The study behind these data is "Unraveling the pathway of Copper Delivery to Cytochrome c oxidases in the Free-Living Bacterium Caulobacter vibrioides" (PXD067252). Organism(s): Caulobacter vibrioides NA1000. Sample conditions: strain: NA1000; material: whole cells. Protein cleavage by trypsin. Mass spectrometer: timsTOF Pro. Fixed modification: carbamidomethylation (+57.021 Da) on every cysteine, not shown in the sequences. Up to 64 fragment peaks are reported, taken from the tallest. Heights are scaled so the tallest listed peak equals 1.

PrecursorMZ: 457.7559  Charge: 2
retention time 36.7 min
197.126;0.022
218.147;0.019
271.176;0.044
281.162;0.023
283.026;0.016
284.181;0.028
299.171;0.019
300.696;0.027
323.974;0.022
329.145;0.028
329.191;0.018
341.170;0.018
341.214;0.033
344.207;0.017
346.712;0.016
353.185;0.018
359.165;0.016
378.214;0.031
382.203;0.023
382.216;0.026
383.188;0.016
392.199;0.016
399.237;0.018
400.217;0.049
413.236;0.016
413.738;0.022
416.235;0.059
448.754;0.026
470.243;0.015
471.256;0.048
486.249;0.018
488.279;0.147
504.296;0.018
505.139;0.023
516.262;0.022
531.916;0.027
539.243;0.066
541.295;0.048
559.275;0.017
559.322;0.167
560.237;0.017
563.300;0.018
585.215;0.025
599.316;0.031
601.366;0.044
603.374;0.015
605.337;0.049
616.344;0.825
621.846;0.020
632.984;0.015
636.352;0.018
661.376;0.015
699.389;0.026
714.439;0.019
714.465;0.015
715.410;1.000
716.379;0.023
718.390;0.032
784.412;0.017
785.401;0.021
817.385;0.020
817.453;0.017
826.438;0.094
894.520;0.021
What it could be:
#1 AQVGAAELR (prob. 0.99)
Elemental formula: C38H67N13O13 | Theoretical neutral mass: 913.4981 Da | Mass error: -1.0 ppm | Intensity explained: 68% | Bond coverage: 4 of 8 | Protein: TonB-dependent receptor (CCNA_02910, A0A0H3CBS1) | Location: 60-68 | Protein's organism: Caulobacter vibrioides | Measured neutral mass: 913.497 Da | Peptide ends: one end was not made by the enzyme
Peak annotations: 488.279 = y4, 559.322 = y5, 616.344 = y6, 715.410 = y7, 299.171 = b3, 399.237 = y3-H2O, 400.217 = y3-NH3, 471.256 = y4-NH3, 599.316 = y6-NH3, 826.438 = y8-NH3, 413.236 = y8-H2O^2, 281.162 = b3-H2O, 271.176 = a3, 448.754 = parent-H2O^2, 329.145 = int(GAAE)